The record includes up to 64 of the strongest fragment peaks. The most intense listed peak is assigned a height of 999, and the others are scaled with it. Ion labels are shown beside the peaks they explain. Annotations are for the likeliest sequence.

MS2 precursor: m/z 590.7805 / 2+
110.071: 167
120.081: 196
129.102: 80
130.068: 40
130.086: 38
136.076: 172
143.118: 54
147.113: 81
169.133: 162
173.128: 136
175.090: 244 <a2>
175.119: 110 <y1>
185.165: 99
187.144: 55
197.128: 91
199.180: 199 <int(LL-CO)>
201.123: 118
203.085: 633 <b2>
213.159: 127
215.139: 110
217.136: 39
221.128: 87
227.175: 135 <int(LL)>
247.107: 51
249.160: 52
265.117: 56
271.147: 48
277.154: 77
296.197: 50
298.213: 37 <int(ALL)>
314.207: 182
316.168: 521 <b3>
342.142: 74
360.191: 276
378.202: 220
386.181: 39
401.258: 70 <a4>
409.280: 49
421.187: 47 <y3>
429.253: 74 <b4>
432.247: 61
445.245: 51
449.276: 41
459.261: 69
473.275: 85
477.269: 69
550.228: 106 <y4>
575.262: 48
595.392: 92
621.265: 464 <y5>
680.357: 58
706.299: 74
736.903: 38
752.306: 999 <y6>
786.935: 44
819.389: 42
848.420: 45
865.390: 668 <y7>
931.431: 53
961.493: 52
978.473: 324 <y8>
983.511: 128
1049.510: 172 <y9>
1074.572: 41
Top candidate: MALLMAEMS[Formyl]R
ID confidence: highly likely, 85%
PTMs: formylation on S9
Calculated monoisotopic mass: 1179.5450 Da
Precursor mass error: +1.2 ppm
Share of listed intensity explained: 54%
Backbone bonds with an ion: 8 of 9
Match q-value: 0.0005
From protein: Vinculin (VCL, P18206)
Protein positions: 994-1003
Observed mass: 1179.546 Da
Order not shown by the fragments: M8-S9

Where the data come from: In terms of species, the sample is from Homo sapiens. The sample: material: laser-microdissected glomeruli from FFPE kidney allograft biopsy. Digested with trypsin. Spectra were acquired on Orbitrap Fusion Lumos.